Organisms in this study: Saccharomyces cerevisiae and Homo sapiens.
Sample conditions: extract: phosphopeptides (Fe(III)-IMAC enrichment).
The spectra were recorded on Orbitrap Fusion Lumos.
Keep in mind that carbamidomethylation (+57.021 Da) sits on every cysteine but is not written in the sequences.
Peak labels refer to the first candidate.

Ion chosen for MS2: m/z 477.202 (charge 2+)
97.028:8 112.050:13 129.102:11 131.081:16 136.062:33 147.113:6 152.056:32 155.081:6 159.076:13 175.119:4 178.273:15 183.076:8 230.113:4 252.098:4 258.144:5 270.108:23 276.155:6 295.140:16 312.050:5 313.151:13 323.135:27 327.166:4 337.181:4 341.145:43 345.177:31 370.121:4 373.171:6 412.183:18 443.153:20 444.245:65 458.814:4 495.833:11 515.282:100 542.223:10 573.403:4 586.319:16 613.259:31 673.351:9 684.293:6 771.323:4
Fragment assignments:
  147.113 y1
  613.259 y5
  684.293 y6
  155.081 b2
  270.108 b3
  341.145 b4
  129.102 y1-H2O
  515.282 y5-H3PO4
  258.144 y5-H3PO4++
  586.319 y6-H3PO4
  252.098 b3-H2O
  323.135 b4-H2O
  313.151 a4
Best candidate: PGDALDAS[Phospho]K
Confidence: 99%
Other candidates: none
PTMs: phosphorylation on S8
Elemental formula: C36H61N10O18P
Bond coverage: 4 of 8